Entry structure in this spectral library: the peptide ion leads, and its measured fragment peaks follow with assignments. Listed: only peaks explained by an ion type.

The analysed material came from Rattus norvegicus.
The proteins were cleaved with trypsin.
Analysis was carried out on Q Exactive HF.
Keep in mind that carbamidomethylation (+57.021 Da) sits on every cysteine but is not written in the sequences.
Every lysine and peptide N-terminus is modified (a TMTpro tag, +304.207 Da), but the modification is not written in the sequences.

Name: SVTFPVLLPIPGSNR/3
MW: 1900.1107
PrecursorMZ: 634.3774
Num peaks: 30
120.081 226 imm F
169.134 101 int(PV-CO)
175.119 46 y1
183.149 111 int(LP-CO)
197.128 94 int(PV)
211.144 54 int(LP)
305.215 29 intact tag
310.213 54 int(PVL)
392.246 33 b1
491.315 51 b2
513.242 97 y5-NH3
530.268 386 y5
574.352 123 b3-H2O
592.363 202 b3
643.353 31 y6
711.436 68 a4
721.421 185 b4-H2O
723.377 32 y7-NH3
739.431 668 b4
740.404 999 y7
818.472 29 b5-H2O
836.483 178 b5
853.489 149 y8
907.557 43 a6
935.552 332 b6
966.573 139 y9
1020.642 22 a7
1048.637 81 b7
1065.642 27 y10
1162.693 32 y11
Match probability: 99%

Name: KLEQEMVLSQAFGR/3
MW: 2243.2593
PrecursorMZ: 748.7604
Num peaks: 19
175.119 55 y1
305.214 34 intact tag
665.336 111 y6
737.516 60 b1
778.420 133 y7
877.488 96 y8
979.642 88 b3
1008.530 155 y9
1107.698 51 b4
1137.572 104 y10
1208.749 36 a5
1236.744 182 b5
1265.630 142 y11
1367.784 196 b6
1394.673 116 y12
1466.853 175 b7
1507.755 156 y13
1579.934 71 b8
2244.266 999 prec
Match probability: 99%

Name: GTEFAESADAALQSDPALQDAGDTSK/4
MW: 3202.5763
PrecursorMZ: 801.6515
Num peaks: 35
120.081 277 imm F
159.076 105 int(SA)
169.097 137 int(PA)
201.087 89 int(AE)
242.150 116 int(LQ)
244.093 89 int(QD)
274.103 231 int(SAD)
403.146 97 int(ESAD)
410.240 108 int(PALQ)
451.320 490 y1
525.267 129 int(PALQD)
538.352 577 y2
592.326 488 b3
639.400 445 y3
739.395 972 b4
754.427 208 y4
793.438 122 y5-H2O
810.432 368 b5
882.485 234 y6
939.475 999 b6
979.501 95 y7-H2O
997.512 338 y7
1008.496 422 b7-H2O
1026.506 367 b7
1079.533 376 b8-H2O
1097.544 150 b8
1108.546 95 y8-NH3
1125.571 172 y8
1194.559 129 b9-H2O
1212.571 408 b9
1283.608 340 b10
1354.645 320 b11
1388.734 125 y11-H2O
1406.746 237 y11
1467.729 112 b12
Match probability: 99%

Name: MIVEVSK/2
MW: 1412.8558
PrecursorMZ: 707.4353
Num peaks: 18
305.214 147 intact tag
408.260 98 a1
436.255 373 b1
451.320 211 y1
521.347 71 a2
538.352 245 y2
549.339 284 b2
637.421 170 y3
648.408 241 b3
749.456 49 a4
766.463 192 y4
777.450 433 b4
848.524 32 a5
865.531 186 y5
876.518 233 b5
963.553 82 b6
978.615 133 y6
1413.864 999 prec
Match probability: 99%

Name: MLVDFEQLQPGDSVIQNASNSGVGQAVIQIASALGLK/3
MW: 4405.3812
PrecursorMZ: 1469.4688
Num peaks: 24
436.254 113 b1
451.320 362 y1
549.338 90 b2
564.404 117 y2
621.425 549 y3
648.407 142 b3
734.509 312 y4
763.434 343 b4
805.547 151 y5
892.579 295 y6
910.502 156 b5
963.614 346 y7
1039.544 258 b6
1076.701 226 y8
1167.604 345 b7
1187.737 59 y9-NH3
1204.758 219 y9
1280.687 428 b8
1317.845 251 y10
1380.756 78 a9
1408.747 999 b9
1416.914 78 y11
1487.949 64 y12
1673.030 107 y14
Match probability: 99%